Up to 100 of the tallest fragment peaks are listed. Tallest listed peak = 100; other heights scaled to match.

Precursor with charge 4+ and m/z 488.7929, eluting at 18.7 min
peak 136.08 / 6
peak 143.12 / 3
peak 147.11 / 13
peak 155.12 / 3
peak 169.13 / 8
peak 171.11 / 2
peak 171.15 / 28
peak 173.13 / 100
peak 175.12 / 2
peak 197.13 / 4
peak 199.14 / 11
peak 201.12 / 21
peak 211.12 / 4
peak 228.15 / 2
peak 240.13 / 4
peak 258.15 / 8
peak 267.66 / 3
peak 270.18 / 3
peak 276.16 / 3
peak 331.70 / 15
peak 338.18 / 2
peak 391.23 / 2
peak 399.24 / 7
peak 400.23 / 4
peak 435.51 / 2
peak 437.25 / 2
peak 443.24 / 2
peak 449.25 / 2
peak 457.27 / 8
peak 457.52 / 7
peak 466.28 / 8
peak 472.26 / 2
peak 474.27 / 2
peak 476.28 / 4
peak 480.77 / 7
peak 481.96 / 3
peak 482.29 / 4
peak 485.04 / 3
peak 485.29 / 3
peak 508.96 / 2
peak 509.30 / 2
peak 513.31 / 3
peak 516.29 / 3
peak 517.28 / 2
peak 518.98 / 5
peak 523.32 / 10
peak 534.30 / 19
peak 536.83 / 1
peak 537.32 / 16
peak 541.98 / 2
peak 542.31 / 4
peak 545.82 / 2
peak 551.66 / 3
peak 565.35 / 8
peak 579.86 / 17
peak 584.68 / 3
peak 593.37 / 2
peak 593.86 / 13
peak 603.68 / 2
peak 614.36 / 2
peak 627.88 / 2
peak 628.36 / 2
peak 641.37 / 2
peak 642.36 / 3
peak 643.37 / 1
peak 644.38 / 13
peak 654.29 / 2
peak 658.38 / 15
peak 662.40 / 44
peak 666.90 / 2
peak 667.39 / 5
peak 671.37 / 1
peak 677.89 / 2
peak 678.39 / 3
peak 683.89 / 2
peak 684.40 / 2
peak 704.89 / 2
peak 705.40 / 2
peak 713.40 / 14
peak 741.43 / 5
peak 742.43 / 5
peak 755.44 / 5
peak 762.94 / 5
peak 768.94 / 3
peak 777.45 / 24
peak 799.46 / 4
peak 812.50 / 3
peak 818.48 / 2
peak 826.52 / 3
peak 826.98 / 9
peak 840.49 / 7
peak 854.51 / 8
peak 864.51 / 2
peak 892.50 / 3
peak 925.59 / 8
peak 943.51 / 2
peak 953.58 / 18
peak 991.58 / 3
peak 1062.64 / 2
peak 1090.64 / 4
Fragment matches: 147.11 y1 +K; 466.28 y3 +YR; 565.35 y4 +V; 662.40 y5 +P; 331.70 y5 2+; 799.46 y6 +H; 400.23 y6 2+; 627.88 y10 2+; 777.45 y13 2+ +AVE; 826.98 y14 2+ +V; 551.66 y14 3+; 584.68 y15 3+ +V; 201.12 b2 +TV; 854.51 b8; 449.25 y3-NH3; 683.89 y11-NH3 2+; 768.94 y13-NH3 2+; 818.48 y14-NH3 2+; 173.13 a2; 826.52 a8; 143.12 internal VA-CO; 169.13 internal PV-CO; 171.11 internal VA; 171.15 internal VV-CO; 197.13 internal PV; 199.14 internal VV; 270.18 internal VVA; 437.25 internal SVIH; 516.29 internal PVYR; 136.08 immonium Y; 684.40 y11-NH3 2+ isotope
ID: TVVVAVERSVIHPVYRK, very high
Modified residues: none
Formula: C89H150N26O23
Precursor mass error: +3.0 ppm
Matched intensity: 51%
Protein match: Small ribosomal subunit protein uS17 (rpsQ, A0A0K2G9L5)
Residues: 22-38
Protein's organism: Nitrospira moscoviensis
Measured neutral mass: 1951.142 Da
Stretches of unproven order: T1-V2, A5-E7, S9-I11, Y15-R16

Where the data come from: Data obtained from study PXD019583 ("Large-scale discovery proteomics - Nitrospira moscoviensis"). The origin of the sample is Nitrospira moscoviensis. Conditions of this sample: strain: M-1; genome: NZ_CP011801.1; material: cells; medium: NOB mineral salts medium with nitrite; setting: membrane bioreactor, steady state; extract: membrane protein fraction (DDM solubilised). Protease: trypsin. MS/MS acquired on Q Exactive.